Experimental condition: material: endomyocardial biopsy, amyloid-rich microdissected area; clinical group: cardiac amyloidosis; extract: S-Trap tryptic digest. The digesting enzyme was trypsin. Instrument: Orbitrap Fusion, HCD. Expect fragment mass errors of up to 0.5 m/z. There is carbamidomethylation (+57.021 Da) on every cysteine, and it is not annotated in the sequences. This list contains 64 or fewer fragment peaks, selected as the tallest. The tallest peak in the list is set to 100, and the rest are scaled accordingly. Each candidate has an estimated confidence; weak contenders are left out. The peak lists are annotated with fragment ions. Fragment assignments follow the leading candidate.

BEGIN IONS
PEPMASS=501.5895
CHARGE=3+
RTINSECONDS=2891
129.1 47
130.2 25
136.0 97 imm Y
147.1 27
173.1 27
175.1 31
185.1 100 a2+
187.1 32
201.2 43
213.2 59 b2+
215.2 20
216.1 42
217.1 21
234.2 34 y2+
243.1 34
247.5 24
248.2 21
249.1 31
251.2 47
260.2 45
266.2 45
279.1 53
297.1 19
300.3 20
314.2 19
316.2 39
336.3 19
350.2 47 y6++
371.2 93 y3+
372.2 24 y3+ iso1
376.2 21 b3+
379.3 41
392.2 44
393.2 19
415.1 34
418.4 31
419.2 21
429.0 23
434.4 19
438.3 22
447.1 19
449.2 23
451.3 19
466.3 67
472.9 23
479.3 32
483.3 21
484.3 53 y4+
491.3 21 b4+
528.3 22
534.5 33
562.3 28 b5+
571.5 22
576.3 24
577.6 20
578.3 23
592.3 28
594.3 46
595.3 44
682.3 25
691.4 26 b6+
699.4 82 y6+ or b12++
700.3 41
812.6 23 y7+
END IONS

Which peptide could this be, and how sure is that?
VLYDAEISQIHQS
Confidence: very strong

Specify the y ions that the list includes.
y2, y3, y4, y6 and y7.

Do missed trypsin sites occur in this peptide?
It has none.

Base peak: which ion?
The peak at m/z 185.1 is a2+: the first 2 residues (VL), charge 1+, minus CO.

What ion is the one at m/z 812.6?
m/z 812.6 corresponds to y7+, i.e. the last 7 residues (ISQIHQS), charge 1+.